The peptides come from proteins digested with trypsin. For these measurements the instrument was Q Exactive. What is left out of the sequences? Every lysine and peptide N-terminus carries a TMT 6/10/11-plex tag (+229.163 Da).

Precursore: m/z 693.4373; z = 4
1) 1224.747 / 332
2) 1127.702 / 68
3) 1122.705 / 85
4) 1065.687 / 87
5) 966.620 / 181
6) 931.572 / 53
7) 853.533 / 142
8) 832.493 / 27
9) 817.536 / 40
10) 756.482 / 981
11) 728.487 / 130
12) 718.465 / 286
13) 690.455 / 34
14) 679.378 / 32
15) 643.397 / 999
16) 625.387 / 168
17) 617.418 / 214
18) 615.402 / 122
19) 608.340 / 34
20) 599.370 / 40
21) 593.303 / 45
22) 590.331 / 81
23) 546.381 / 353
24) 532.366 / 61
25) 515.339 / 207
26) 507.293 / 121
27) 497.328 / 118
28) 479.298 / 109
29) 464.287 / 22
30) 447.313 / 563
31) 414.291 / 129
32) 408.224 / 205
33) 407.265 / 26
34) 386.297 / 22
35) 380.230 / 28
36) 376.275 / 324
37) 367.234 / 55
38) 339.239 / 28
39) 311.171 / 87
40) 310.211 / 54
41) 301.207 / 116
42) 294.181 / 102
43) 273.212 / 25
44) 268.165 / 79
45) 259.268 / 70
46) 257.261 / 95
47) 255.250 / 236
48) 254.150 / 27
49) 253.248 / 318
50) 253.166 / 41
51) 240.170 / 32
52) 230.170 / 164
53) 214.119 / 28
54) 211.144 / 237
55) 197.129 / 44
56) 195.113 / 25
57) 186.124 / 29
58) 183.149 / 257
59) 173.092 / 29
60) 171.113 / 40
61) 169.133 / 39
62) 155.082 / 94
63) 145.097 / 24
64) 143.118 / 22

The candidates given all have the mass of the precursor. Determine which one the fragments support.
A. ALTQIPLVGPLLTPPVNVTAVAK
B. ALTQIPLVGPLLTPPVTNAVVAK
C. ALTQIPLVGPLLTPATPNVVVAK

Answer: A
Counting the matched b and y ions gives 18 for A, 15 for B and 14 for C.

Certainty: 99%
Peaks accounted for: 643.397 = b(4); 756.482 = b(5); 447.313 = y(2); 546.381 = y(3); 1224.747 = y(10); 376.275 = y(1); 718.465 = y(5); 183.149 = int IP-CO; 211.144 = int IP; 617.418 = y(4); 515.339 = b(3); 408.224 = int PPVN; 966.620 = b(7); 625.387 = b(4)-H2O; 230.170 = cleaved tag; 853.533 = b(6); 728.487 = a(5); 414.291 = b(2); 615.402 = a(4); 507.293 = int PPVNV; 497.328 = b(3)-H2O; 301.207 = b(1); 294.181 = int PPV; 155.082 = int GP; 311.171 = int PVN; 1065.687 = b(8); 1122.705 = b(9); 268.165 = int GPL; 1127.702 = y(9); 367.234 = int PLVG; 310.211 = int PLV; 931.572 = y(7); 197.129 = int PV; 817.536 = y(6); 171.113 = int AV; 169.133 = int PV-CO; 608.340 = int PPVNVT; 186.124 = int VN-CO; 173.092 = int TA; 214.119 = int VN; 254.150 = int VGP; 273.212 = a(1); 195.113 = int PP; 145.097 = int TA-CO; 143.118 = int AV-CO; 464.287 = int PLVGP; 386.297 = a(2)